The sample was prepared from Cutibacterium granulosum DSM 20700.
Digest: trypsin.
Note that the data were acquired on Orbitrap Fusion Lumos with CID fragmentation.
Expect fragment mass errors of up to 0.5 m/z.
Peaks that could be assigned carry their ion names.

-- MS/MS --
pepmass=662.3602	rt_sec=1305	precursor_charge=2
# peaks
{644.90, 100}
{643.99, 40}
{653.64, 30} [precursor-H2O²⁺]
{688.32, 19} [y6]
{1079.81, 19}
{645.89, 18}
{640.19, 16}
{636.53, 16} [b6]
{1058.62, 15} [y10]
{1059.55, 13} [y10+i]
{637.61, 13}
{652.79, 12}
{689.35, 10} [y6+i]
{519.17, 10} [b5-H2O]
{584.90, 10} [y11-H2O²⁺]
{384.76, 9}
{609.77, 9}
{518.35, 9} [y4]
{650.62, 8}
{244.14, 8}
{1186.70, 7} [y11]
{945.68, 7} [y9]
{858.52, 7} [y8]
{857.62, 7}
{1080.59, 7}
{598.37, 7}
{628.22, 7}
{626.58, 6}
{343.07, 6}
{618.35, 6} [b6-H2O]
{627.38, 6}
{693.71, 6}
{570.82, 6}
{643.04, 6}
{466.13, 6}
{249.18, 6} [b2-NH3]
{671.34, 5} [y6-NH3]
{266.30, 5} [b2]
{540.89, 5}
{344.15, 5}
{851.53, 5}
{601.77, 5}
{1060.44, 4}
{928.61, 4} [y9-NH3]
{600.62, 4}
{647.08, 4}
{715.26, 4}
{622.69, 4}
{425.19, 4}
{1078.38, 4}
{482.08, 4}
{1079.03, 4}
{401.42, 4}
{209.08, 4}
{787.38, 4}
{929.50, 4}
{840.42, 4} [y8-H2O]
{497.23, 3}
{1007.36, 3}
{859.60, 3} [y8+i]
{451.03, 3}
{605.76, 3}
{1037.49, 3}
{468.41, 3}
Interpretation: HQLSAVGITNQR
Assignment confidence: 99%
Other contenders: none
Modified residues: none
Formula: C55H94N20O18
Monoisotopic mass: 1322.7055 Da
Mass error: +0.3 ppm
Cleavages seen: 6 of 11
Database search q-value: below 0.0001
Protein's organism: Cutibacterium granulosum
Measured neutral mass: 1322.706 Da
Residues the ladder does not order: A5-V6, G7-I8, T9-R12